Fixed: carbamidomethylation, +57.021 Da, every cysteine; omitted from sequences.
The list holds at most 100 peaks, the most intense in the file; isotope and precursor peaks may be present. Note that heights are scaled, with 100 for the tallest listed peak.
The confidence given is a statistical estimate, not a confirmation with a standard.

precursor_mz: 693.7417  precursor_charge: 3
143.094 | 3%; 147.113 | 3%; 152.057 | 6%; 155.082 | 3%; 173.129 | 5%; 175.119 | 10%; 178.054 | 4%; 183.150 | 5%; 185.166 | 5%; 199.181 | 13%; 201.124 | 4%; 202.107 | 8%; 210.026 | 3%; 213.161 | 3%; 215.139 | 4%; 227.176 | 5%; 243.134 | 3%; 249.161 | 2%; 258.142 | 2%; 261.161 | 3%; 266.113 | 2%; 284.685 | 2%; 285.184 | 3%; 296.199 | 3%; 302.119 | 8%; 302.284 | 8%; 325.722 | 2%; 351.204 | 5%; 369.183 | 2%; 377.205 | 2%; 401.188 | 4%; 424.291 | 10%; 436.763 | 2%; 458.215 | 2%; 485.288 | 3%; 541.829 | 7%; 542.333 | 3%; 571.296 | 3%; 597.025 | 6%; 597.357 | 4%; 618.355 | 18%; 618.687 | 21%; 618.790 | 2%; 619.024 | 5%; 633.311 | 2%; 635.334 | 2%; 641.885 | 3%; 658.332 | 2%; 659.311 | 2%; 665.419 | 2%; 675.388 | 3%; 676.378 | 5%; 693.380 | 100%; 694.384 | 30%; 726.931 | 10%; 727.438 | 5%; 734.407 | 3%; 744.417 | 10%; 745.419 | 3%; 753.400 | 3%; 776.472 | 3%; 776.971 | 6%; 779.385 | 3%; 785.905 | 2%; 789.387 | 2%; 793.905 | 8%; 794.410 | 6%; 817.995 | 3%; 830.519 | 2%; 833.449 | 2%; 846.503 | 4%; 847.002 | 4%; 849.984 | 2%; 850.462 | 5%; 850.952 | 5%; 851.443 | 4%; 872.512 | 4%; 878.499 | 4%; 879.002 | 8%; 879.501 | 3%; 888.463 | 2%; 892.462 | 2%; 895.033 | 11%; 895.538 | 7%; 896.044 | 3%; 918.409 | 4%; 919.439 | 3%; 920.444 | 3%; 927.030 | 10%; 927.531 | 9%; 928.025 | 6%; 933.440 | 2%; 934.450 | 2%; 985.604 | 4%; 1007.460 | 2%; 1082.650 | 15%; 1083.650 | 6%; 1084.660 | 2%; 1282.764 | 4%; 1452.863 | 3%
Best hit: ILPGM(+15.99)VGISLPLKGNLWVR
Probability: 99%
Alternatives: none
Error: -2.0 ppm
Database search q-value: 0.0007
Source protein: Uncharacterized protein (Esi_0198_0026, D8LHQ3)
Protein positions: 99-117
Taxon: Ectocarpus siliculosus
Order taken from the database: G7-I8, S9-L10, G14-V18
Identified fragments: 175.119 [y1], 744.417 [y6], 872.512 [y7], 436.763 [y7²⁺], 985.604 [y8], 1082.650 [y9], 541.829 [y9²⁺], 1282.764 [y11], 641.885 [y11²⁺], 1452.863 [y13], 726.931 [y13²⁺], 776.472 [y14²⁺], 849.984 [y15²⁺], 878.499 [y16²⁺], 927.030 [y17²⁺], 618.355 [y17³⁺], 227.176 [b2], 817.995 [y15-CH4SO²⁺], 846.503 [y16-CH4SO²⁺], 895.033 [y17-CH4SO²⁺], 199.181 [a2], 302.119 [PGM(+15.99) internal], 401.188 [PGM(+15.99)V internal], 571.296 [PGM(+15.99)VGI internal], 542.333 [y9²⁺ M+1], 618.687 [y17³⁺ M+1], 619.024 [y17³⁺ M+2], 727.438 [y13²⁺ M+1], 745.419 [y6 M+1], 847.002 [y16-CH4SO²⁺ M+1], 879.002 [y16²⁺ M+1], 879.501 [y16²⁺ M+2], 895.538 [y17-CH4SO²⁺ M+1], 896.044 [y17-CH4SO²⁺ M+2], 927.531 [y17²⁺ M+1], 928.025 [y17²⁺ M+2], 1083.650 [y9 M+1], 1084.660 [y9 M+2]

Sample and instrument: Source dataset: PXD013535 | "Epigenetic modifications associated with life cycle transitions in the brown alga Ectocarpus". The sample derives from Ectocarpus siliculosus. Sample details: strain: Ec32; material: histones from isolated nuclei; extract: acid-extracted histones, SDS-PAGE gel band, protease digest. Digestion enzyme: trypsin. The mass spectrometer used was Q Exactive HF-X, with HCD as the fragmentation method.